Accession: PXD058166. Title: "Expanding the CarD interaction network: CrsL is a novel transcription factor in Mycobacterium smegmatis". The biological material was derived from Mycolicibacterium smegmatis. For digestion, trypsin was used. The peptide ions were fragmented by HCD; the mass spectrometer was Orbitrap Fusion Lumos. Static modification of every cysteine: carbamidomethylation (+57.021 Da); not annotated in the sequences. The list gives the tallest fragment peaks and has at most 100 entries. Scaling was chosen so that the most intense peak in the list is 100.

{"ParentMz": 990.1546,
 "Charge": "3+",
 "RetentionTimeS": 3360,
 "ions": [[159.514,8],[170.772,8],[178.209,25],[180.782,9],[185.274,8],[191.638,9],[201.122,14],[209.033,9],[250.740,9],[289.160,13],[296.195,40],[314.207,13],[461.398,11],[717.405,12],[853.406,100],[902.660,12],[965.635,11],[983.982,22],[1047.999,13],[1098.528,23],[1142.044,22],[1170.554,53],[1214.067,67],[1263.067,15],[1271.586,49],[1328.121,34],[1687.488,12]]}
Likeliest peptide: VTIIDSGSTEFLPGSLTERAEFEAENR
Est. probability: 0.90
Matched intensity: 73%
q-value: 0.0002
Protein match: DNA-directed RNA polymerase subunit beta' (rpoC, A0QS66)
Position in protein: 1166-1192
Organism: Mycolicibacterium smegmatis
Explained peaks:
289.16: y2
853.41: y15++
1048.00: y18++
1098.53: y19++
1142.04: y20++
1170.55: y21++
1214.07: y22++
1271.59: y23++
1328.12: y24++
201.12: b2
314.21: b3
1263.07: y23-NH3++
296.20: b3-H2O